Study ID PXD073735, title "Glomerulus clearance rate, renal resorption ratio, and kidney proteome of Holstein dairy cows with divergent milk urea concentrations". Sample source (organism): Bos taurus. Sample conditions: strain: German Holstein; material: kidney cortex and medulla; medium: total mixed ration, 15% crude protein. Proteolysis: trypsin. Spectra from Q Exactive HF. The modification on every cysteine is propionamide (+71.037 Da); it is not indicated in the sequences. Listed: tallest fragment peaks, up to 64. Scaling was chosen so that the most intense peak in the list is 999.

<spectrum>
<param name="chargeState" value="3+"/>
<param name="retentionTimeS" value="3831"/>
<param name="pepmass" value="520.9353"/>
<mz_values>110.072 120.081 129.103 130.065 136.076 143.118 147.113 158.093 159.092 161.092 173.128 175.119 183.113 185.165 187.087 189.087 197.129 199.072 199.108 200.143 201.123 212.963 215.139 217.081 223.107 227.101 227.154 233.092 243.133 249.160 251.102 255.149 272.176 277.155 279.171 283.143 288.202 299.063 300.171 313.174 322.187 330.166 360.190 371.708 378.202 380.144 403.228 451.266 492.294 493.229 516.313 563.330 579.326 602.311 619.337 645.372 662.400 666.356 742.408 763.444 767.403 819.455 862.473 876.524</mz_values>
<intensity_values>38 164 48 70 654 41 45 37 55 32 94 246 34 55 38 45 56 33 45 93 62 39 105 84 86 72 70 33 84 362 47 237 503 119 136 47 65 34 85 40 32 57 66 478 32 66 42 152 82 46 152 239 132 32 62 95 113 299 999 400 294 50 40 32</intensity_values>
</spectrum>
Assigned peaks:
175.119: y1 +R
288.202: y2 +I
451.266: y3 +Y
579.326: y4 +Q
666.356: y5 +S
767.403: y6 +T
251.102: b2 +YS
380.144: b3 +E
493.229: b4 +L
158.093: y1-NH3
862.473: y7-H2O
233.092: b2-H2O
223.107: a2
330.166: int(SEL)
136.076: imm(Y)
Peptide candidates:
1. YSELSTLTSQYIR - very high
Mods: none
Chemical formula: C69H109N17O24
Calculated mass: 1559.7831 Da
Mass error: +0.6 ppm
Backbone bonds with an ion: 9 of 12
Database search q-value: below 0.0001
Neutral mass: 1559.784 Da
Order not shown by the fragments: Y1-S2, S5-L7
Probable co-eluting peptide: YLTVAAVFR (2+), giving b2 277.155, y2 322.187, b3 378.202, y4 492.294, y5 563.330, y6 662.400, y7 763.444, y8 876.524